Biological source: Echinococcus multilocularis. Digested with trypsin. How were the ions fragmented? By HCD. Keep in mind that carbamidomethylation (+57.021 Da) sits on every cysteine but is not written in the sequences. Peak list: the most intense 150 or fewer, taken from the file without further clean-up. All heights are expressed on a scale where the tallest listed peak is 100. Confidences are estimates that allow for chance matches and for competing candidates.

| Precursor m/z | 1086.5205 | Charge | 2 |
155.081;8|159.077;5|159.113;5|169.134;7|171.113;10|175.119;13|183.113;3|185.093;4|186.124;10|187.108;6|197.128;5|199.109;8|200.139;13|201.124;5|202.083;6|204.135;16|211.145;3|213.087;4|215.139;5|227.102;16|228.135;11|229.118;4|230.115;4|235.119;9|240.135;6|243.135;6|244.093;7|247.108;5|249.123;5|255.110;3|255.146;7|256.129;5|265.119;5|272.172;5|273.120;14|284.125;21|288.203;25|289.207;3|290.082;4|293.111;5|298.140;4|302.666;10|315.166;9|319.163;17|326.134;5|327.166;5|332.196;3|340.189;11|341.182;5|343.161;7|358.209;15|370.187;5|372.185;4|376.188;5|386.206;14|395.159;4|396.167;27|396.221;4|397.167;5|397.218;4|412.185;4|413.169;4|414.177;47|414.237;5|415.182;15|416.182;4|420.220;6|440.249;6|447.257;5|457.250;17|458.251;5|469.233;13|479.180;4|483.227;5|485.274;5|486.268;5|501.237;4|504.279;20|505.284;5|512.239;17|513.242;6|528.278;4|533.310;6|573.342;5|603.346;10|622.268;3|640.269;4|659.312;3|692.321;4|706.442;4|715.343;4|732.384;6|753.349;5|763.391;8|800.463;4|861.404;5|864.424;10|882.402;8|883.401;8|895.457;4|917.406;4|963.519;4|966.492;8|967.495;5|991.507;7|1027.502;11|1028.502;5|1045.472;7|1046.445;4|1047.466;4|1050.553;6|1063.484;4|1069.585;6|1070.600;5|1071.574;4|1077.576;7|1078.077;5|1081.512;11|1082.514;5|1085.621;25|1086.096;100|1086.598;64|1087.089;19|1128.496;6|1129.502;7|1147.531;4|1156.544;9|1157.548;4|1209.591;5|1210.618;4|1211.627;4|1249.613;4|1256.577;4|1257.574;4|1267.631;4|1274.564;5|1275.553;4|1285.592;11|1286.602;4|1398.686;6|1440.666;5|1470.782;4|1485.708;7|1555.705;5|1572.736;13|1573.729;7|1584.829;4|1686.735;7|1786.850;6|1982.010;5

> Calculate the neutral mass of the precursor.
Taking the proton mass 1.00728 off the m/z and then multiplying by 2 gives 2171.026 Da.

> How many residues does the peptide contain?
Peptide length = 20 residues.

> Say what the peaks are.
358.209: a4, 386.206: b4, 1572.736: y14, 175.119: y1, 1027.502: y9, 1285.592: y11, 1156.544: y10, 763.391: y7, 1573.729: y14 M+1, 1129.502: b11-NH3 M+1, 1485.708: y13, 533.310: y5, 1398.686: y12, 1786.850: y16, 420.220: y4, 1128.496: b11-NH3, 240.135: b3-H2O, 1555.705: y14-NH3, 159.077: b2, 483.227: b5-H2O, 1028.502: y9 M+1, 501.237: b5, 1157.548: y10 M+1, 1286.602: y11 M+1

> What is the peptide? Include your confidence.
* ASVQDVSSLEEYTTELTSGR (0.99)

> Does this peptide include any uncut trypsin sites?
It has none.

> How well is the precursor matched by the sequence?
Expected m/z 1086.5188; deviation +1.6 ppm.

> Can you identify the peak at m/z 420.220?
m/z 420.220 is assigned as y4, that is, the last 4 residues (TSGR), charge 1+.

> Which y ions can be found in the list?
y1, y4, y5, y7, y9, y10, y11, y12, y13, y14 and y16.